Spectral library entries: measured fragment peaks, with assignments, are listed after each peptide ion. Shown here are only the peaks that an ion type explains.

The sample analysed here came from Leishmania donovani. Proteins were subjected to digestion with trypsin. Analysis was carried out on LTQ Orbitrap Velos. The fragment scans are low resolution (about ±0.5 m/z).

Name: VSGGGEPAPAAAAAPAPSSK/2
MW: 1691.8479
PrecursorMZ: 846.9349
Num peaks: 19
418.3 81 y4
487.3 92 b6
556.1 56 a7
586.2 482 y6
639.4 69 y7-H2O
655.2 136 b8
657.3 131 y7
805.4 37 b10-H2O
823.3 61 b10
870.5 88 y10
894.5 49 b11
941.6 42 y11
1020.4 38 y12-H2O
1036.5 145 b13
1038.3 185 y12
1107.7 361 b14
1206.6 999 y14
1335.6 45 y15
1392.7 35 y16
Match confidence: 99%